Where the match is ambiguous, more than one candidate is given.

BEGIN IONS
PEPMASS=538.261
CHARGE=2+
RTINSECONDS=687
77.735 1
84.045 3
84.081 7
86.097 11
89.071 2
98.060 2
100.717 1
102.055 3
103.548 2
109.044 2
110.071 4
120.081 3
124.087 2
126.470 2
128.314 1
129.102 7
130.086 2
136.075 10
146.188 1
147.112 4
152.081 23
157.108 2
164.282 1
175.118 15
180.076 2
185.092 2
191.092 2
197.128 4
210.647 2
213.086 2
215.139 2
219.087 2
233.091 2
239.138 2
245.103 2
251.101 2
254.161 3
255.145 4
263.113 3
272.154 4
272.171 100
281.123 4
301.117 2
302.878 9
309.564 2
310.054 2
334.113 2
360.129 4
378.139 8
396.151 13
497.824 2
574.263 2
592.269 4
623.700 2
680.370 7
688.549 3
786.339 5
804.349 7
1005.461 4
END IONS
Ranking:
1) (+42.01)-HTDPVPDPR (prob. 85%)
Mods: acetylation on the N-terminus | Chemical formula: C46H70N14O16 | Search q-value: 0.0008 | Precursor neutral mass: 1074.507 Da | Residues whose order the peaks leave open: P4-V5, P6-D7
Assignments:
ion	m/z
immonium H	110.071
a1	152.081
y1-H2O	157.108
y1	175.118
b1	180.076
internal DP-CO	185.092
internal PV	197.128
internal DP	213.086
y2-H2O	254.161
y2-NH3	255.145
b2-H2O	263.113
y2	272.171
b2	281.123
b3-H2O	378.139
b3	396.151
b5-H2O	574.263
b5	592.269
y6	680.370
b7-H2O	786.339
b7	804.349

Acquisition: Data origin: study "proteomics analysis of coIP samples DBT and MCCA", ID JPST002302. Species: Mus musculus. Sample conditions: genotype: wild type; treatment: anti-MCCA antibody pull-down. Peptides were generated by digestion with trypsin. Setup: Q Exactive, HCD.